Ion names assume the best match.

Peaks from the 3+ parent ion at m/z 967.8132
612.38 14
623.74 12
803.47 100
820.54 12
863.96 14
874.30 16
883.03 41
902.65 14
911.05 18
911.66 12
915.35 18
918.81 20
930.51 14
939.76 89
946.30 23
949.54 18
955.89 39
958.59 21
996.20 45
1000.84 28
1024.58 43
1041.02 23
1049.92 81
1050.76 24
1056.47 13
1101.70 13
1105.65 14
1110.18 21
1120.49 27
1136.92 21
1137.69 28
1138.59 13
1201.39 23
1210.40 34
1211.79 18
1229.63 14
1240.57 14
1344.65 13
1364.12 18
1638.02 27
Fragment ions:
mz,ion
803.47,y9
902.65,y10 +V
1120.49,y12 +AM[+15.9949]
883.03,y19++
939.76,y20++ +L
996.20,y21++ +I
1110.18,y23++ +DI
1210.40,y25++ +EA
612.38,b6
911.66,b9 +ADI
1024.58,b10 +I
1137.69,b11 +L
1638.02,b16
1000.84,b20++
1049.92,b21++ +V
1364.12,b29++
930.51,y20-H2O++
1201.39,y25-H2O++
1041.02,b21-H2O++
1240.57,b26-H2O++
1138.59,b11 isotope
Candidate sequences:
  GNPTIEADIILNDGTIGSAM[+15.9949]VPSGASTGAR, 90%
Modifications: oxidation on M20 | Calculated monoisotopic mass: 2900.4186 Da | Error: -0.3 ppm | Matched intensity: 67% | Bonds covered: 11 of 29 | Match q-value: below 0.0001 | Stretches of unproven order: G1-I5, D8-I9, N12-I16, G17-S18, A19-M20, P22-A29

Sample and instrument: Species in the dataset: Bathymodiolus thermophilus and Bathymodiolus azoricus. Experimental condition: material: gill tissue. Digestion was done with trypsin. Low-resolution MS/MS; allow 0.5 m/z on fragment masses.